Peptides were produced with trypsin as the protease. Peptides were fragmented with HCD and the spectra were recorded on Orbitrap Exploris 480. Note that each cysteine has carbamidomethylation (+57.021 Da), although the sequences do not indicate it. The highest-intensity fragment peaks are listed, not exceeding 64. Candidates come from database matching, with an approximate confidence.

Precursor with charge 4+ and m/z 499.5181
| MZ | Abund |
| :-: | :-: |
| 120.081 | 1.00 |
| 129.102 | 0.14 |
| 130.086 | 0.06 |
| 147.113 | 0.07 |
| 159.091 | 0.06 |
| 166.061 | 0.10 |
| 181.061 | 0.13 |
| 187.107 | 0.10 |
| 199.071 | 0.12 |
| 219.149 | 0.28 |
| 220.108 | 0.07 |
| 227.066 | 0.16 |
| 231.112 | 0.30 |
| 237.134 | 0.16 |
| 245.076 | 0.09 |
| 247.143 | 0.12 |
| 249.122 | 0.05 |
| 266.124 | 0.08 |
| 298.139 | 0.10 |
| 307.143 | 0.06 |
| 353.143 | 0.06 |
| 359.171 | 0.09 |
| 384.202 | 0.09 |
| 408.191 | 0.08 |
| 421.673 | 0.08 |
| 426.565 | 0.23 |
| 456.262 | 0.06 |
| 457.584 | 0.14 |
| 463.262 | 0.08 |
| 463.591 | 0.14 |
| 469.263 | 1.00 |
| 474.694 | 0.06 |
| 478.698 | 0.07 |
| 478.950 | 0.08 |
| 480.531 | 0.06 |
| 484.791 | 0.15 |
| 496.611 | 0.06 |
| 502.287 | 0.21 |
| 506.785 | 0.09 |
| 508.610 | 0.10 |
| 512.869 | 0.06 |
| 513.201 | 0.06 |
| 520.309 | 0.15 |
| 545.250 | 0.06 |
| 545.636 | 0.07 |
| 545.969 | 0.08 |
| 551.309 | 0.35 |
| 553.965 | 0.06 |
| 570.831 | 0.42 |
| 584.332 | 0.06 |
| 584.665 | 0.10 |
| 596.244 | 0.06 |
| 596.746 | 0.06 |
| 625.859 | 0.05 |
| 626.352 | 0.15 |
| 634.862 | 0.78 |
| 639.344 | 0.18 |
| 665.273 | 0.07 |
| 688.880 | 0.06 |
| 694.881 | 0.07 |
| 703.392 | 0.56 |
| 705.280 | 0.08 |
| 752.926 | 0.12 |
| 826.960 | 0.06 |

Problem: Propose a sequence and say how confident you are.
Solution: EDVFVHQTAIARNNPRK
Probability: 0.99

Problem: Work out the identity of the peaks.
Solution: {"F immonium": 120.08, "y12^3": 469.26, "y11^2": 634.86, "y12^2": 703.39, "y10^2": 570.83, "y14^3": 551.31, "internal VF-28": 219.15, "y13^3": 502.29, "internal VH": 237.13, "b2-18": 227.07, "y9^2": 520.31, "y11-17^2": 626.35, "y8^2": 484.79, "y1-18": 129.10, "y13^2": 752.93, "internal VF": 247.14, "y15^3 iso1": 584.67, "b2": 245.08, "internal FVH": 384.20, "internal HQ": 266.12, "y1": 147.11, "y12-17^2": 694.88, "y1-17": 130.09, "y15^3": 584.33, "y11-18^2": 625.86}

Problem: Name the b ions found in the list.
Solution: b2.

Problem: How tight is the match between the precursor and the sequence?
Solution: The theoretical m/z is 499.5184, which gives an error of -0.7 ppm.

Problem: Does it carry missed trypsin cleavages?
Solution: 2 skipped, after R12 and R16.